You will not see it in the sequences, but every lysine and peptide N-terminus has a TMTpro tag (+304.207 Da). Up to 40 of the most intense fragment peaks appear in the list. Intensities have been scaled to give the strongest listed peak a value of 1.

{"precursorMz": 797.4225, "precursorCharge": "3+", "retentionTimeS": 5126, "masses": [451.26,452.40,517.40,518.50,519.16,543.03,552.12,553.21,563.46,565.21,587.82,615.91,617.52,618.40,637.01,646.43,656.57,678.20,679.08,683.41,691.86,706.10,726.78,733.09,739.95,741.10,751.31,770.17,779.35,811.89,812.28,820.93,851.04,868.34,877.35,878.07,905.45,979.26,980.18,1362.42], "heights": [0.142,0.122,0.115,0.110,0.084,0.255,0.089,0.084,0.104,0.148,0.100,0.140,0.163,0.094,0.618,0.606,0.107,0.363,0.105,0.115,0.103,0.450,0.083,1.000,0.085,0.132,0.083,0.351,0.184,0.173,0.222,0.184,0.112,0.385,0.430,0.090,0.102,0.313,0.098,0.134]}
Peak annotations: 451.26 -> y(1); 637.01 -> y(3); 851.04 -> y(5); 979.26 -> y(7); 656.57 -> b(9)^2; 770.17 -> b(12)^2; 820.93 -> b(13)^2; 877.35 -> b(14)^2; 741.10 -> y(12)-18^2; 811.89 -> b(13)-18^2; 868.34 -> b(14)-18^2; 678.20 -> y(10)^2 or a(3); 706.10 -> b(3) or b(10)^2; 980.18 -> y(7) 13C
Candidate peptides:
1) YHTNAGSNYVGATIGEK [probable, 95%]
Modified residues: only the fixed ones
Chemical formula: C93[13C]14H166N24[15N]4O33
Calculated mass: 2389.2523 Da
Matched intensity: 46%
Bond coverage: 6 of 16
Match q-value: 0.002
Observed mass: 2389.246 Da
Order not fixed by the main ion series: Y1-Y9, G11-A12, G15-E16

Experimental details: This one is from Bacillus phage SPO1. Recorded for this sample: material: phage-infected cell lysate; extract: soluble protein after heat treatment (PISA); multiplexed conditions: buffer control, 3′3′-cGAMP 200 µM, 3′3′-cGG 200 µM; heat gradient 48–58 °C. Digestion of the proteins employed trypsin. Instrument: Orbitrap Eclipse; fragmentation: CID. MS2 resolution: low (0.5 m/z tolerance).